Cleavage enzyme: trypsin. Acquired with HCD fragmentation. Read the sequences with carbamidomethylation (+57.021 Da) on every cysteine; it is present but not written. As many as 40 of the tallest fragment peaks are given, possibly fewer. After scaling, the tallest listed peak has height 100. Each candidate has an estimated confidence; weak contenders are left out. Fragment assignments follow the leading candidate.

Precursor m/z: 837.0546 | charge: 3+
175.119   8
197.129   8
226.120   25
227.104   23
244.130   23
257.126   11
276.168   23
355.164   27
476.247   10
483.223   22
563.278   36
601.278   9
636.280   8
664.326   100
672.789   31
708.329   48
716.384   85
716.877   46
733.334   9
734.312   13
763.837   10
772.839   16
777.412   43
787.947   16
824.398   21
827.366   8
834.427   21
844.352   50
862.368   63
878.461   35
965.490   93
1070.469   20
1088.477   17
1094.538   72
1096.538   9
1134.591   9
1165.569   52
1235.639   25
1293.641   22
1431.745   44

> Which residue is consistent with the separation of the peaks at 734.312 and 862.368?
The spacing of 128.056 matches glutamine (Q), whose residue mass is 128.059.

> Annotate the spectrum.
175.119 (y1), 276.168 (y2), 476.247 (y4), 563.278 (y5), 664.326 (y6), 777.412 (y7), 878.461 (y8), 965.490 (y9), 1094.538 (y10), 1165.569 (y11), 1293.641 (y12), 824.398 (y15^2), 227.104 (b2), 734.312 (b7), 862.368 (b8), 1088.477 (b10), 672.789 (b12^2), 772.839 (b14^2), 601.278 (b6-H2O), 844.352 (b8-H2O), 1070.469 (b10-H2O), 763.837 (b14-H2O^2), 226.120 (internal-QP), 257.126 (internal-QQ), 355.164 (internal-QPE), 483.223 (internal-QPEQ)

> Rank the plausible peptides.
1. EPHSPADQPEQQAESTLTSAETR, high

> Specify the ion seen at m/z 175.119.
Ion: y1. m/z: 175.119. Corresponds to the last residue (R), charge 1+.